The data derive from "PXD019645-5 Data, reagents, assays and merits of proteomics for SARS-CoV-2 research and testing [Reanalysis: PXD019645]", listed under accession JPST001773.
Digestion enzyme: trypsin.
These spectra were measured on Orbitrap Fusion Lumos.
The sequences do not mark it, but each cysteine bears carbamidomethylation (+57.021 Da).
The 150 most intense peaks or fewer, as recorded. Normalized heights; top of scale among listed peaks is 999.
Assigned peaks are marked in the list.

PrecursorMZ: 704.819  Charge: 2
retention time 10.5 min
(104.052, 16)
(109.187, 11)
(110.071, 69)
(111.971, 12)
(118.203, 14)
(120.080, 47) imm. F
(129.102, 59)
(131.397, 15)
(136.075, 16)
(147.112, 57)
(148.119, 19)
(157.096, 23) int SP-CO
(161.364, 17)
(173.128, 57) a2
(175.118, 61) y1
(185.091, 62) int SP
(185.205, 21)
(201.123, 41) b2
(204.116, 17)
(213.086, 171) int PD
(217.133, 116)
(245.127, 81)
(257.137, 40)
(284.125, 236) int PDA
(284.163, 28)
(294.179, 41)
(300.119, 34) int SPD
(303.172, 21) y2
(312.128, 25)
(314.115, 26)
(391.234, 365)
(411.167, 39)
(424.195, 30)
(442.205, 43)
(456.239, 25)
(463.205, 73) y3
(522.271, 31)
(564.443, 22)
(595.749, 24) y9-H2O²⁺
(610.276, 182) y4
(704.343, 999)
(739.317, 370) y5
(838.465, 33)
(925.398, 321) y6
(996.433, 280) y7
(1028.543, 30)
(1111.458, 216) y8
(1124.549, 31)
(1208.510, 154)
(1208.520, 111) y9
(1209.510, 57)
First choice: ISPDAWEFCQR
Match probability: 99%
Formula: C62H89N17O19S | Calculated mass: 1407.6241 Da | Matched intensity: 48% | Bonds covered: 9 of 10 | Neutral mass: 1407.623 Da | Order taken from the database: I1-S2